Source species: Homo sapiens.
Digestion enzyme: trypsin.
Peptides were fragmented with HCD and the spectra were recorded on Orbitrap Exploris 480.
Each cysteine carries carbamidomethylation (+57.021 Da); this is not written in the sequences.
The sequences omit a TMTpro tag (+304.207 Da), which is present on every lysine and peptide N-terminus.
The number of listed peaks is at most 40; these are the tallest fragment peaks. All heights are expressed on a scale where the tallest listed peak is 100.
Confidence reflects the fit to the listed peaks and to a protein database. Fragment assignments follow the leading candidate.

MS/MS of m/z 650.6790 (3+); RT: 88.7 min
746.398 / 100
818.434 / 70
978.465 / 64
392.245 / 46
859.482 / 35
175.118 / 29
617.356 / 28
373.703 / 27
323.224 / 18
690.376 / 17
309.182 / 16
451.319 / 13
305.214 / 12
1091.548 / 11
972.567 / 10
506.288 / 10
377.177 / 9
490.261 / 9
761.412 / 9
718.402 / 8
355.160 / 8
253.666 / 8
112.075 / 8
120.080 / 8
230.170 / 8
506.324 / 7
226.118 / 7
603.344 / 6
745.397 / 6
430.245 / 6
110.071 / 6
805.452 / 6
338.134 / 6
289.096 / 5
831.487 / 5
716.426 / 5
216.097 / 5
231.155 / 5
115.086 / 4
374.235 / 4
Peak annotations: 175.118 [y1 +R]; 377.177 [y3 +SD]; 490.261 [y4 +I]; 603.344 [y5 +L]; 690.376 [y6 +S]; 761.412 [y7 +A]; 818.434 [y8 +G]; 978.465 [y9 +C]; 1091.548 [y10 +L]; 392.245 [b1 +S]; 617.356 [b3 +PQ]; 746.398 [b4 +E]; 859.482 [b5 +L]; 972.567 [b6 +L]; 718.402 [a4]; 831.487 [a5]; 216.097 [internal GAS]; 226.118 [internal PQ]; 289.096 [internal CGA]; 355.160 [internal PQE]; 305.214 [whole tag]
Peptide: SPQELLCGASLISDR
Reliability: 99%
Modifications: only the fixed ones; Precursor mass error: -3.1 ppm; Matched intensity: 75%; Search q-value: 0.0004